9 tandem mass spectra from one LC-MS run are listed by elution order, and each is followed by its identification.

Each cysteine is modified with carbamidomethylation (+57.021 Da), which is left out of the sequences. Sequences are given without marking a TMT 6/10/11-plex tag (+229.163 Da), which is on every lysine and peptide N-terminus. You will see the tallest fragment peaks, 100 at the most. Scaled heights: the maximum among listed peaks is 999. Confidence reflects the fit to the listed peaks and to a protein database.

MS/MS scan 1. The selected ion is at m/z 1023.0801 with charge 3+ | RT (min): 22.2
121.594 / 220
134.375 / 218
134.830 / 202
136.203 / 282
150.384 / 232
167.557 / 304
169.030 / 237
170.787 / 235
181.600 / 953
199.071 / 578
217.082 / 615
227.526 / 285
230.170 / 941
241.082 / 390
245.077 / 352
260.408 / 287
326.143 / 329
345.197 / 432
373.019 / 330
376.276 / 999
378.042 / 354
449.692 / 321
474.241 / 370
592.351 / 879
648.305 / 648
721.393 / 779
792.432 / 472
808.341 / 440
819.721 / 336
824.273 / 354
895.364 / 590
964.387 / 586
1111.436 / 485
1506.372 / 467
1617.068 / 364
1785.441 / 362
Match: DESSCSSEEDEEDDSESEAETDK
Confidence: probable, 90%
Formula: C112[13C]8H185N27[15N]2O62S
Theoretical neutral mass: 3066.2145 Da
Mass error: +1.3 ppm
Ions assigned:
m/z 199.07: internal-ES-H2O
m/z 217.08: internal-ES
m/z 230.17: cleaved tag
m/z 245.08: internal-ED
m/z 345.20: b1
m/z 376.28: y1
m/z 474.24: b2
m/z 592.35: y3
m/z 648.31: b4
m/z 721.39: y4
m/z 792.43: y5
m/z 808.34: b5
m/z 895.36: b6
m/z 964.39: b7-H2O
m/z 1111.44: b8

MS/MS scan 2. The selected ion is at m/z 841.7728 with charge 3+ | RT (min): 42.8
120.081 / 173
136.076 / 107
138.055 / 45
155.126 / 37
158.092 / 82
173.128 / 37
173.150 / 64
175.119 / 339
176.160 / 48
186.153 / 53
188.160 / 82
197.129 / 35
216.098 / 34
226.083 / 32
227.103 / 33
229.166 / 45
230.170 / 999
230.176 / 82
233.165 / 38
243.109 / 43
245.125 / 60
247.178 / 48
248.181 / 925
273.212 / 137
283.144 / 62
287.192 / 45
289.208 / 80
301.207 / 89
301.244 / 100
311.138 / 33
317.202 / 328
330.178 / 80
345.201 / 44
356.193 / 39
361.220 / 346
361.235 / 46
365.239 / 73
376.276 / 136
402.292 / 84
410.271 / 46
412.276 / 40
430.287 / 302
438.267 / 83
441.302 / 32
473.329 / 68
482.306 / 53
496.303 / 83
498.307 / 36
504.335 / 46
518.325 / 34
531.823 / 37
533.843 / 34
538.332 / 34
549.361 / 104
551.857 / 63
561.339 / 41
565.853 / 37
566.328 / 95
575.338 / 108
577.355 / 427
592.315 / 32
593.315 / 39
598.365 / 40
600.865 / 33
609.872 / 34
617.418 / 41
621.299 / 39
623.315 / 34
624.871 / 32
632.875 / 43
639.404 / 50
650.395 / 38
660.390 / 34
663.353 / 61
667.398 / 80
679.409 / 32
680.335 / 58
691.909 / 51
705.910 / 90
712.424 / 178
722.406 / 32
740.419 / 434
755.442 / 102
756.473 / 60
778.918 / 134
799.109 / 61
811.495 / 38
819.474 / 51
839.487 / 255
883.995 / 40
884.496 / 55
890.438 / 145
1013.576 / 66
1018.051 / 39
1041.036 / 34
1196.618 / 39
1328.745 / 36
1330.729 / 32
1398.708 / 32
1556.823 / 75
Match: SIFYVPEM(+15.99)KPSM(+15.99)FDVSR
Confidence: secure, 99%
Formula: C109[13C]8H181N23[15N]2O32S2
Theoretical neutral mass: 2522.2955 Da
Mass error: +0.4 ppm
Ions assigned:
m/z 120.08: immonium F
m/z 136.08: immonium Y
m/z 158.09: y1-NH3
m/z 175.12: y1
m/z 230.17: cleaved tag
m/z 245.13: y2-NH3
m/z 289.21: a1
m/z 317.20: b1
m/z 361.22: y3
m/z 402.29: a2
m/z 412.28: b2-H2O
m/z 430.29: b2
m/z 549.36: a3
m/z 577.36: b3
m/z 623.32: y5
m/z 712.42: a4
m/z 722.41: b4-H2O
m/z 740.42: b4
m/z 811.50: a5
m/z 839.49: b5
m/z 890.44: y8-CH4SO

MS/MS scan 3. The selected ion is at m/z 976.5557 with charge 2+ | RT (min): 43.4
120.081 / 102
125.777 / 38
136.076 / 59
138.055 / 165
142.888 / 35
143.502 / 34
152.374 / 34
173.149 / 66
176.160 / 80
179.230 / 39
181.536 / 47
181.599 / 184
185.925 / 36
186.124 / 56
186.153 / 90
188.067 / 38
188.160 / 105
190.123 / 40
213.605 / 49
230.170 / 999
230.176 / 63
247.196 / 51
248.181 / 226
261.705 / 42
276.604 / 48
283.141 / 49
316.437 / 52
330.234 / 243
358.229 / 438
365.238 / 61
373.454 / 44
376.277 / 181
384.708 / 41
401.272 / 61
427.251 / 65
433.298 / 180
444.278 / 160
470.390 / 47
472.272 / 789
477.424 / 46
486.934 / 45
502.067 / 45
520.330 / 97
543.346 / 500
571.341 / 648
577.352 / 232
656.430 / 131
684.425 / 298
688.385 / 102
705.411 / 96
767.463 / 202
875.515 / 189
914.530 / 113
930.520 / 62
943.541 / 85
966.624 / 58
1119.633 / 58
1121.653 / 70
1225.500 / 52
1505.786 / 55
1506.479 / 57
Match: QNVIM(+15.99)FVGLQGSGK
Confidence: secure, 99%
Formula: C81[13C]8H148N20[15N]2O24S
Theoretical neutral mass: 1951.0967 Da
Mass error: +0.1 ppm
Ions assigned:
m/z 120.08: immonium F
m/z 230.17: cleaved tag
m/z 330.23: a1
m/z 358.23: b1
m/z 376.28: y1
m/z 433.30: y2
m/z 444.28: a2
m/z 472.27: b2
m/z 520.33: y3
m/z 543.35: a3
m/z 571.34: b3
m/z 577.35: y4
m/z 656.43: a4
m/z 684.43: b4
m/z 688.39: y5-NH3
m/z 705.41: y5
m/z 767.46: b5-CH4SO
m/z 875.52: y7
m/z 914.53: b6-CH4SO
m/z 1121.65: y9

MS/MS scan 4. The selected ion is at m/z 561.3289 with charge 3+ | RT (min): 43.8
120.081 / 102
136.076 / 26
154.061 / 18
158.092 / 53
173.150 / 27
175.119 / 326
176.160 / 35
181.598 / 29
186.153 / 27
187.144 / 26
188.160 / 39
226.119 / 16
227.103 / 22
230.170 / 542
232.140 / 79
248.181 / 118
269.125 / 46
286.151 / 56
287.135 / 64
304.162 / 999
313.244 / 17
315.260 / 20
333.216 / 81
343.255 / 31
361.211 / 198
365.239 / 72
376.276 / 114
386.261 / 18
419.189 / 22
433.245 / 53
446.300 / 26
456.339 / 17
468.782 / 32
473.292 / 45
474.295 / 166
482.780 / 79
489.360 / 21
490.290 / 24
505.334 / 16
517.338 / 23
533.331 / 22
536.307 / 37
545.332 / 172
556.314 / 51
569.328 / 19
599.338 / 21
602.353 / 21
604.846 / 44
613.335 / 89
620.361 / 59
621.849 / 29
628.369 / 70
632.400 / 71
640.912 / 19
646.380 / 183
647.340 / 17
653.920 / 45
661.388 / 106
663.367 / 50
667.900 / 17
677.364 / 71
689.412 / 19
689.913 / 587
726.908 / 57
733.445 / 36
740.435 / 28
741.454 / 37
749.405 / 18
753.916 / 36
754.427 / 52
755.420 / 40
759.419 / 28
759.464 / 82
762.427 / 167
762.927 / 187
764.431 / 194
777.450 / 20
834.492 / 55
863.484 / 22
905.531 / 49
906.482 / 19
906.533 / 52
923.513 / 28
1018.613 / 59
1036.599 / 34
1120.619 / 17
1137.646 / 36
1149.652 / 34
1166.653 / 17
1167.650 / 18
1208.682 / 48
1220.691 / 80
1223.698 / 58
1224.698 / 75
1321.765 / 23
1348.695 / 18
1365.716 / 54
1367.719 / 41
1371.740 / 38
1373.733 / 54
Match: MLATLFKDER
Confidence: secure, 99%
Formula: C70[13C]8H130N16[15N]2O20S
Theoretical neutral mass: 1680.9639 Da
Mass error: +0.6 ppm
Ions assigned:
m/z 120.08: immonium F
m/z 158.09: y1-NH3
m/z 175.12: y1
m/z 230.17: cleaved tag
m/z 286.15: y2-H2O
m/z 287.14: y2-NH3
m/z 304.16: y2
m/z 333.22: a1
m/z 361.21: b1
m/z 419.19: y3
m/z 433.25: internal-ATLF
m/z 446.30: a2
m/z 473.29: internal-KD
m/z 474.30: b2
m/z 505.33: internal-FK
m/z 517.34: a3
m/z 545.33: b3
m/z 569.33: y7²⁺
m/z 604.85: y8²⁺
m/z 620.36: internal-FKD
m/z 628.37: b4-H2O
m/z 632.40: b7²⁺
m/z 646.38: b4
m/z 661.39: y9²⁺
m/z 689.91: b8²⁺
m/z 733.45: internal-LFKD
m/z 741.45: b5-H2O
m/z 749.41: internal-FKDE
m/z 754.43: b9²⁺
m/z 759.42: y4-NH3
m/z 759.46: b5
m/z 906.48: y5-NH3
m/z 906.53: b6
m/z 923.51: y5
m/z 1036.60: y6
m/z 1120.62: y7-NH3
m/z 1137.65: y7
m/z 1208.68: y8
m/z 1321.77: y9

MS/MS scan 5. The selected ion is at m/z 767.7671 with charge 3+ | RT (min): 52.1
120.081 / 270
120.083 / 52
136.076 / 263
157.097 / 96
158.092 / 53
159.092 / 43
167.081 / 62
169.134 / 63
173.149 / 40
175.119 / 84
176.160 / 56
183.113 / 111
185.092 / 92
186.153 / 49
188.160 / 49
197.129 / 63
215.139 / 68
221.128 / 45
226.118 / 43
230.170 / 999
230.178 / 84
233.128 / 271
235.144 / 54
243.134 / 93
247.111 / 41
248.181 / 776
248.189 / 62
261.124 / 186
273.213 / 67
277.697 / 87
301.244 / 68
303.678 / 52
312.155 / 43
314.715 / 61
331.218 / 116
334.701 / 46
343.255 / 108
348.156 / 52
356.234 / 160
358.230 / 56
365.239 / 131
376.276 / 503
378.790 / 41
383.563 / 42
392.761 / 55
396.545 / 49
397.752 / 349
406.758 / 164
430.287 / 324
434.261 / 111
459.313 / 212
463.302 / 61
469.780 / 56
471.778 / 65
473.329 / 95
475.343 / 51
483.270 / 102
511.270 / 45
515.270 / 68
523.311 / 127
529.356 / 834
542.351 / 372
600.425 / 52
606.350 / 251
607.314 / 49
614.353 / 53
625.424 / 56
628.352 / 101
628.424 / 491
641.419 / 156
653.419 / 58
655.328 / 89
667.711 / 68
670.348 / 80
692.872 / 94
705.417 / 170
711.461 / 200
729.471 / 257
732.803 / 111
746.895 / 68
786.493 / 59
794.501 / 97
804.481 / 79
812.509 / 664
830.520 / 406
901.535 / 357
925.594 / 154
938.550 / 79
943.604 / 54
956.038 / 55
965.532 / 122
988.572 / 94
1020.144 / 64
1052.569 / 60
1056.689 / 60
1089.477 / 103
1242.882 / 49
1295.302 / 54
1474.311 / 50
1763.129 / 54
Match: TVVVTTILESPYVM(+15.99)M(+15.99)K
Confidence: secure, 99%
Formula: C98[13C]8H179N19[15N]2O30S2
Theoretical neutral mass: 2300.2777 Da
Mass error: +0.8 ppm
Ions assigned:
m/z 136.08: immonium Y
m/z 230.17: cleaved tag
m/z 331.22: b1
m/z 348.16: internal-SPY
m/z 376.28: y1
m/z 430.29: b2
m/z 459.31: y2-CH4SO
m/z 483.27: y6-CH4SO²⁺
m/z 515.27: y6²⁺
m/z 523.31: y2
m/z 529.36: b3
m/z 600.43: a4
m/z 606.35: y3-CH4SO
m/z 628.42: b4
m/z 670.35: y3
m/z 705.42: y4-CH4SO
m/z 711.46: b5-H2O
m/z 729.47: b5
m/z 812.51: b6-H2O
m/z 830.52: b6
m/z 925.59: b7-H2O
m/z 943.60: b7
m/z 965.53: y6-CH4SO
m/z 1052.57: y7-CH4SO
m/z 1056.69: b8

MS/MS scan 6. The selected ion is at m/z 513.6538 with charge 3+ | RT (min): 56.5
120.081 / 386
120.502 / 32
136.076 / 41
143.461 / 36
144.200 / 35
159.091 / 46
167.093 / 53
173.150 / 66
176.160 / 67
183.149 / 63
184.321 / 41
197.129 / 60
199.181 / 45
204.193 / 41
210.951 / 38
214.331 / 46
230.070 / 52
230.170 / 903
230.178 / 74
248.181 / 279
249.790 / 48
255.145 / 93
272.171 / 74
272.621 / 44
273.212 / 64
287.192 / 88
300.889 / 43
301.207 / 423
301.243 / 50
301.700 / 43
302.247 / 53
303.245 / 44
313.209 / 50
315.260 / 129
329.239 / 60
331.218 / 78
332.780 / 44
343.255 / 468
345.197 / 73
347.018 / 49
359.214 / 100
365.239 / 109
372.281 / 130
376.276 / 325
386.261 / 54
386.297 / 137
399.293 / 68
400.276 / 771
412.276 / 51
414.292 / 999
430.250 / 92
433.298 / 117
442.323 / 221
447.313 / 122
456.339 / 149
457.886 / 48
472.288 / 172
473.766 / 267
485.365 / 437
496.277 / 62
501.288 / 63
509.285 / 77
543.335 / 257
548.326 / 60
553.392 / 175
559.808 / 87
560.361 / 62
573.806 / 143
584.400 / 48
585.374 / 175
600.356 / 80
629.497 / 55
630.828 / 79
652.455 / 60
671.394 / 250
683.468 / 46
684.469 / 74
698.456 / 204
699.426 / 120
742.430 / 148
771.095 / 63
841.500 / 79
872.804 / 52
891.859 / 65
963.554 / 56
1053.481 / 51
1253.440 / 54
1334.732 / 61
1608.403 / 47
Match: EALQAVILSLPR
Confidence: probable, 90%
Formula: C67[13C]4H124N17[15N]O19
Theoretical neutral mass: 1537.9395 Da
Mass error: +0.1 ppm
Ions assigned:
m/z 230.17: cleaved tag
m/z 255.15: y2-NH3
m/z 272.17: y2
m/z 331.22: a1
m/z 359.21: b1
m/z 430.25: b2
m/z 472.29: y4
m/z 543.34: b3
m/z 585.37: y5
m/z 671.39: b4
m/z 698.46: y6
m/z 742.43: b5
m/z 841.50: b6

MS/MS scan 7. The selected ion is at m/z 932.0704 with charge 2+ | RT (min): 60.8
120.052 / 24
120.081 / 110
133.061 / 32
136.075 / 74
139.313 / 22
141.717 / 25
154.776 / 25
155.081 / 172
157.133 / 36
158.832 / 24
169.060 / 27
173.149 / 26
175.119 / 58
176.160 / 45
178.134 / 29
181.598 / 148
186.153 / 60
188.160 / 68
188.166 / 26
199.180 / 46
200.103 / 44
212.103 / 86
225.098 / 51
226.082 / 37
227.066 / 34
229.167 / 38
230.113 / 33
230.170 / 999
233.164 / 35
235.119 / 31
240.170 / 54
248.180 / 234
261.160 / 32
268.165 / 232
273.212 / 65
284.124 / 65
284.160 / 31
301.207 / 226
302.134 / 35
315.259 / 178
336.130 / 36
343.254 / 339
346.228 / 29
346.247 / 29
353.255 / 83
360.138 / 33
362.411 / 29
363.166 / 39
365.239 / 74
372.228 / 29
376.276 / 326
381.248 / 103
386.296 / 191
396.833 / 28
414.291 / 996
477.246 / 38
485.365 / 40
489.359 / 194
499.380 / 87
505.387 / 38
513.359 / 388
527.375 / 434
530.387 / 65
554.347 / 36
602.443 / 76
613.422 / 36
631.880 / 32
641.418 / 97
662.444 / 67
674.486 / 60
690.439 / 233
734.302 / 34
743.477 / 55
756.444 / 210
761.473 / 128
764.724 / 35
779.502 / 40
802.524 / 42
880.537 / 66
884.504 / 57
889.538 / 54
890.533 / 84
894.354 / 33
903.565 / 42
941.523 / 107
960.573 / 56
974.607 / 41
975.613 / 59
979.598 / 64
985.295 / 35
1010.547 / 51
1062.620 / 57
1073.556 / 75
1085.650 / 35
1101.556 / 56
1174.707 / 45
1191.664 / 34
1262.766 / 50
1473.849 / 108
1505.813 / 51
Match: LALYAQATEALLK
Confidence: secure, 99%
Formula: C81[13C]8H149N17[15N]2O23
Theoretical neutral mass: 1862.1283 Da
Mass error: -1.1 ppm
Ions assigned:
m/z 136.08: immonium Y
m/z 230.17: cleaved tag
m/z 284.12: internal-ATE-H2O
m/z 302.13: internal-ATE
m/z 315.26: a1
m/z 343.25: b1
m/z 363.17: internal-YAQ
m/z 376.28: y1
m/z 386.30: a2
m/z 414.29: b2
m/z 489.36: y2
m/z 499.38: a3
m/z 527.38: b3
m/z 602.44: y3
m/z 662.44: a4
m/z 690.44: b4
m/z 761.47: b5
m/z 802.52: y5
m/z 889.54: b6
m/z 903.57: y6
m/z 960.57: b7
m/z 974.61: y7
m/z 1085.65: y8-NH3

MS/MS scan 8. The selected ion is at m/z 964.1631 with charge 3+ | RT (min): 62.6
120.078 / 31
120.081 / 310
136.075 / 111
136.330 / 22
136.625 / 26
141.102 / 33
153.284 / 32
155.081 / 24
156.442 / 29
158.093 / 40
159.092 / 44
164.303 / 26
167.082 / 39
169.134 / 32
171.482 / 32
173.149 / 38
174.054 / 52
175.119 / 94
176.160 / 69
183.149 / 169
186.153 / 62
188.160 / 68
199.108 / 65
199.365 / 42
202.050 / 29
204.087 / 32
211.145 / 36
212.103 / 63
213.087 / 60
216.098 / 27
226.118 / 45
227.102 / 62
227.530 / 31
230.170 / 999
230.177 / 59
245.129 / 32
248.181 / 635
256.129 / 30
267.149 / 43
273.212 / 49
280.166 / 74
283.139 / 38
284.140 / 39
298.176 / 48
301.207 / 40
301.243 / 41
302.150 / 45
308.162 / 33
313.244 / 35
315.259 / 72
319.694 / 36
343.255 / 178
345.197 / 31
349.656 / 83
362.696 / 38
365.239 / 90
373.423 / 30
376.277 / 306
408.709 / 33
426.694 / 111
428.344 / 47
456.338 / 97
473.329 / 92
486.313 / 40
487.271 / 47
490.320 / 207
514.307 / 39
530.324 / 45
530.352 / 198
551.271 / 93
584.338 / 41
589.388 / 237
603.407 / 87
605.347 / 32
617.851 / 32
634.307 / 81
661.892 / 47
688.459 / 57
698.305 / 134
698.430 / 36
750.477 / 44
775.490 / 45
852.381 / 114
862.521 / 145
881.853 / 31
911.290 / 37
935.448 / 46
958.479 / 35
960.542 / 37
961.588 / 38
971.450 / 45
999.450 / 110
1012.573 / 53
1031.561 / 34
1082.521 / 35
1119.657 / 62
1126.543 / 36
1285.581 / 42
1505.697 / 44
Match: SSM(+15.99)M(+15.99)PGFFSDVNPLSAVSSVVNK
Confidence: secure, 99%
Formula: C121[13C]8H206N28[15N]2O40S2
Theoretical neutral mass: 2889.4658 Da
Mass error: +0.6 ppm
Ions assigned:
m/z 120.08: immonium F
m/z 230.17: cleaved tag
m/z 280.17: internal-PLS-H2O
m/z 298.18: internal-PLS
m/z 302.15: internal-PGF
m/z 376.28: y1
m/z 487.27: b3-CH4SO
m/z 490.32: y2
m/z 551.27: b3
m/z 589.39: y3
m/z 634.31: b4-CH4SO
m/z 688.46: y4
m/z 698.31: b4
m/z 775.49: y5
m/z 852.38: b6
m/z 862.52: y6
m/z 935.45: b7-CH4SO
m/z 961.59: y7
m/z 971.45: a7
m/z 999.45: b7
m/z 1082.52: b8-CH4SO
m/z 1119.66: y9

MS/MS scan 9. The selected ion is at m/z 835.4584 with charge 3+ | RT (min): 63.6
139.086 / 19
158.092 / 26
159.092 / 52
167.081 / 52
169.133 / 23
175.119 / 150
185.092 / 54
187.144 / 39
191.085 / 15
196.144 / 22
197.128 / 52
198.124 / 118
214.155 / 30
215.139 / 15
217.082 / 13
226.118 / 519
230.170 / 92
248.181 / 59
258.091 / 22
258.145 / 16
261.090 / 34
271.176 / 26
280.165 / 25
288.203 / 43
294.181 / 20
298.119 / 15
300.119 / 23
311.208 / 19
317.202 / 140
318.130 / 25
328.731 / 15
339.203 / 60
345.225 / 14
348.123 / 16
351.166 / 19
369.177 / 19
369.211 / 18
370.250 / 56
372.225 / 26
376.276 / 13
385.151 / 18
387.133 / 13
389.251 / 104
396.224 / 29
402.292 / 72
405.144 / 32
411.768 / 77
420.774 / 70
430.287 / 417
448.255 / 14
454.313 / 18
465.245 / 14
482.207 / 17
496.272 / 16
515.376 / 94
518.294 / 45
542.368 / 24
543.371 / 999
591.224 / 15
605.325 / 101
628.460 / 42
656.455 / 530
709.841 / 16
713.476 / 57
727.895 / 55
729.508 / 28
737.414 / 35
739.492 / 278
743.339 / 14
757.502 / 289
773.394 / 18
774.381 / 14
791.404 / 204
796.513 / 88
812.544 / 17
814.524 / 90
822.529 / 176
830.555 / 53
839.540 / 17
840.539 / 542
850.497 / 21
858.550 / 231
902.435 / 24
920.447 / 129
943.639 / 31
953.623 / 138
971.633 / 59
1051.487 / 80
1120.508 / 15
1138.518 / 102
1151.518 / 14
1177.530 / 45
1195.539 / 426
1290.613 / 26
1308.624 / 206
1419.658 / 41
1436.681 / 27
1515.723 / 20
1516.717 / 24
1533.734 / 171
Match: SLLLTTIPQIGSMEWSETLR
Confidence: secure, 99%
Formula: C109[13C]4H187N26[15N]O34S
Theoretical neutral mass: 2503.3559 Da
Mass error: -1.0 ppm
Ions assigned:
m/z 158.09: y1-NH3
m/z 159.09: immonium W
m/z 175.12: y1
m/z 187.14: internal-LT-CO
m/z 197.13: internal-LT-H2O
m/z 198.12: internal-PQ-CO
m/z 215.14: internal-LT
m/z 217.08: internal-SE
m/z 226.12: internal-PQ
m/z 230.17: cleaved tag
m/z 258.15: internal-IGS
m/z 261.09: internal-ME
m/z 271.18: y2-NH3
m/z 288.20: y2
m/z 300.12: internal-SET-H2O
m/z 317.20: b1
m/z 318.13: internal-SET
m/z 339.20: internal-IPQ
m/z 348.12: internal-SME
m/z 372.23: y3-NH3
m/z 389.25: y3
m/z 396.22: internal-PQIG
m/z 402.29: a2
m/z 405.14: internal-GSME
m/z 430.29: b2
m/z 515.38: a3
m/z 518.29: y4
m/z 543.37: b3
m/z 605.33: y5
m/z 628.46: a4
m/z 656.46: b4
m/z 709.84: y12-H2O²⁺
m/z 729.51: a5
m/z 739.49: b5-H2O
m/z 757.50: b5
m/z 773.39: y6-H2O
m/z 774.38: y6-NH3
m/z 791.40: y6
m/z 830.56: a6
m/z 840.54: b6-H2O
m/z 858.55: b6
m/z 902.44: y7-H2O
m/z 920.45: y7
m/z 943.64: a7
m/z 953.62: b7-H2O
m/z 971.63: b7
m/z 1051.49: y8
m/z 1120.51: y9-H2O
m/z 1138.52: y9
m/z 1177.53: y10-H2O
m/z 1195.54: y10
m/z 1290.61: y11-H2O
m/z 1308.62: y11
m/z 1419.66: y12-NH3
m/z 1436.68: y12
m/z 1515.72: y13-H2O
m/z 1516.72: y13-NH3
m/z 1533.73: y13

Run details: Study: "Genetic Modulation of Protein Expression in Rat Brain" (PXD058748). The analysed material came from Rattus norvegicus. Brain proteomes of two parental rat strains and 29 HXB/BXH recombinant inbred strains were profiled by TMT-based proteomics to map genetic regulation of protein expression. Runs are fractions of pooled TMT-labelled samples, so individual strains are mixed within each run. Sample conditions: material: whole brain. The digesting enzyme was trypsin. Instrument used: Orbitrap Fusion. Fragmentation used: HCD.